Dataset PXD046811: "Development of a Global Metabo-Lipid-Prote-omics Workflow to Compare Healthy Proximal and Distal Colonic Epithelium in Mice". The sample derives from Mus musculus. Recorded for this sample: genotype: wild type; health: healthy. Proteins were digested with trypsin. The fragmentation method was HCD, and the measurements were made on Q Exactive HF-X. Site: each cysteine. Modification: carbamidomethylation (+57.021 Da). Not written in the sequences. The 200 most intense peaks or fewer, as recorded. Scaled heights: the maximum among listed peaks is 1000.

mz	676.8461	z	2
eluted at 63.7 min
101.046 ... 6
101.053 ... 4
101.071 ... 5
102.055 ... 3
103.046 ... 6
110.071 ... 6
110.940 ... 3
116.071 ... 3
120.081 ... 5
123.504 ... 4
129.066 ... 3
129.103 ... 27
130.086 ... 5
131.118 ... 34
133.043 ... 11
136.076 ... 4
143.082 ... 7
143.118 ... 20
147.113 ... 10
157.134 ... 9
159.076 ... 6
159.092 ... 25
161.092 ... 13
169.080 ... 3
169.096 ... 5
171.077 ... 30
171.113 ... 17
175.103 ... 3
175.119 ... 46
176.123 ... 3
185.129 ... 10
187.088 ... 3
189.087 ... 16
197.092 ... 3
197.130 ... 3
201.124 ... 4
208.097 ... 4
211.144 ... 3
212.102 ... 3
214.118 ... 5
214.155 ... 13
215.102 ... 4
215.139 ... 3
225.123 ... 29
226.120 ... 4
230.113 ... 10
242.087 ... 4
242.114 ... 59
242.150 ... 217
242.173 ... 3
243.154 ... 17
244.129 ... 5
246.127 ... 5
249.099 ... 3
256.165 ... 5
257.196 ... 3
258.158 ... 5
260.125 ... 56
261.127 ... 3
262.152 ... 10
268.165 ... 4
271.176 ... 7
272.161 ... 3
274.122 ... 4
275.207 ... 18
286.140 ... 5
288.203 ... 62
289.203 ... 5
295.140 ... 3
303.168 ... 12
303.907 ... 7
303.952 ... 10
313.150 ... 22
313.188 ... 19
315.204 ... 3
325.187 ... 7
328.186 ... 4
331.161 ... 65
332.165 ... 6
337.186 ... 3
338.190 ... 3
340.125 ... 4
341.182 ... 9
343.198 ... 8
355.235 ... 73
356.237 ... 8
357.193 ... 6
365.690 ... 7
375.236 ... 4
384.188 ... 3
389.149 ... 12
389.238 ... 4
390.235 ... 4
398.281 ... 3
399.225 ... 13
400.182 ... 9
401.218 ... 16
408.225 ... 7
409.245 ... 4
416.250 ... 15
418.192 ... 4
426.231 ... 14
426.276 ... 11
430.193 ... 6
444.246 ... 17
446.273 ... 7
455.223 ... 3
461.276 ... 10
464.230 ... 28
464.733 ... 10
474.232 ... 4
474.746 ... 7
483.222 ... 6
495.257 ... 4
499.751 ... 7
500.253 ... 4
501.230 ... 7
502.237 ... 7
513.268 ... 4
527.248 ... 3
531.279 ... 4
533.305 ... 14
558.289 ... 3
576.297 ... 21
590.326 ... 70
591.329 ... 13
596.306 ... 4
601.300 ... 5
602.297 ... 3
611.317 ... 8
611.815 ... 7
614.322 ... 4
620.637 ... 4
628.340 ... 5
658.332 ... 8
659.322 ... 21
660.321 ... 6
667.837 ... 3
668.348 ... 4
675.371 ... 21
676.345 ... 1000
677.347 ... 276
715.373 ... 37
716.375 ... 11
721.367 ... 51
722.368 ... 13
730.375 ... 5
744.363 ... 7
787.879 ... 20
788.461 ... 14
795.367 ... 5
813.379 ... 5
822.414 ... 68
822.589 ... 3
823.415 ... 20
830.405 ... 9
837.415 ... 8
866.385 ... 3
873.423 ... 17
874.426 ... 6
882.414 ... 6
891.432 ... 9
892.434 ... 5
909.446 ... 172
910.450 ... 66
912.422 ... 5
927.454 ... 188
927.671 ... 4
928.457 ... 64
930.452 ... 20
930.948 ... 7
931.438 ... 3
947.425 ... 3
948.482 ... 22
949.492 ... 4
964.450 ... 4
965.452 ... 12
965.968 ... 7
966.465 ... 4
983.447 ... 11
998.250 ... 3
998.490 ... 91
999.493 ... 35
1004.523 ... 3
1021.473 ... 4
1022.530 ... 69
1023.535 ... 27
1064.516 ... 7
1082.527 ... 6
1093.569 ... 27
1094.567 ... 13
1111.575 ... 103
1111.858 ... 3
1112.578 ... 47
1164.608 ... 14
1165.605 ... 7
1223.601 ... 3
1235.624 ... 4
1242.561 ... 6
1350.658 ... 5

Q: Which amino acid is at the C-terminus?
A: Arginine, R.

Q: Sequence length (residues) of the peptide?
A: It contains 14 residues.

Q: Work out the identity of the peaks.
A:
| m/z | ion |
|---|---|
| 909.446 | y9 |
| 590.326 | y6 |
| 1022.530 | y10 |
| 822.414 | y8 |
| 910.450 | y9 isotope |
| 331.161 | b4 |
| 242.114 | b3-H2O |
| 260.125 | b3 |
| 721.367 | y7 |
| 175.119 | y1 |
| 171.077 | b2-H2O |
| 1023.535 | y10 isotope |
| 1093.569 | y11 |
| 313.150 | b4-H2O |
| 823.415 | y8 isotope |
| 444.246 | b5 |
| 189.087 | b2 |
| 416.250 | a5 |
| 426.231 | b5-H2O |
| 1164.608 | y12 |
| 533.305 | y5 |
| 722.368 | y7 isotope |
| 161.092 | a2 |
| 1094.567 | y11 isotope |
| 591.329 | y6 isotope |
| 303.168 | a4 |
| 262.152 | y2 |
| 230.113 | int(SAA) |
| 891.432 | y9-H2O |
| 343.198 | int(SAAL) |
| 1165.605 | y12 isotope |
| 446.273 | y4 |
| 332.165 | b4 isotope |
| 256.165 | int(AAL) |
| 892.434 | y9-H2O isotope |
| 531.279 | b6 |
| 375.236 | y3 |
| 513.268 | b6-H2O |
| 667.837 | parent-H2O++ |
| 455.223 | y9++ |
| 176.123 | y1 isotope |
| 1004.523 | y10-H2O |
| 261.127 | b3 isotope |
| 212.102 | int(SAA-H2O) |
| 272.161 | int(ALS) |

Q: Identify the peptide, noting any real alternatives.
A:
1) TSAALSTMGSAISR: very strong, 99%

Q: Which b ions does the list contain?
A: b2, b3, b4, b5 and b6.